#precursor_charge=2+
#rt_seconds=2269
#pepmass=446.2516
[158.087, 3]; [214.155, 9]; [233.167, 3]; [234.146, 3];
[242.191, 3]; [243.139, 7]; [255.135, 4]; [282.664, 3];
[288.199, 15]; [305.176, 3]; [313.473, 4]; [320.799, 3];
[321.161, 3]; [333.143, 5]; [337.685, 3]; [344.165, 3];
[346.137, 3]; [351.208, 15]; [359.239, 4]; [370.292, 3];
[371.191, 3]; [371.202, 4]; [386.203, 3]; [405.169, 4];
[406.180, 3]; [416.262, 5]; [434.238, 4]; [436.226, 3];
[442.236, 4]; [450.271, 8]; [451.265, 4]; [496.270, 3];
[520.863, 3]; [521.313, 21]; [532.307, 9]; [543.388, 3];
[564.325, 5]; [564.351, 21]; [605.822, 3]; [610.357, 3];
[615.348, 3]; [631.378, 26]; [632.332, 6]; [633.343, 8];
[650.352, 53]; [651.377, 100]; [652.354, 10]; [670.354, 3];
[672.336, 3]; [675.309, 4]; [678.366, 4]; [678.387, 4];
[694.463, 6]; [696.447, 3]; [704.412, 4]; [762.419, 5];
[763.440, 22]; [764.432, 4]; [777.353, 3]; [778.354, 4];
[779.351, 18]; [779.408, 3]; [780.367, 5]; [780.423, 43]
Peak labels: 650.35 is y6, 763.44 is y7, 521.31 is y5, 351.21 is y3, 214.16 is a2, 450.27 is y4, 632.33 is y6-H2O, 442.24 is b4, 371.19 is b3, 670.35 is b6-H2O
Top candidate: (+57.02)-ALEAVFGK
Confidence in the match: 85%
Mass error: +2.8 ppm | Share of listed intensity explained: 26% | Bond coverage: 5 of 7 | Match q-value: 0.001 | Protein: RNA-binding motif protein, X chromosome (RBMX, P38159) | Observed mass: 890.489 Da | Order taken from the database: F6-K8

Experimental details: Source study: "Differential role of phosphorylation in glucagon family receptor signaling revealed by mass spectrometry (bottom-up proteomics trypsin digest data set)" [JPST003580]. Species sampled: Homo sapiens. The sample: strain: FreeStyle 293-F; material: cells; treatment: vehicle (DMSO); time: 10 min. Proteins were proteolysed with trypsin.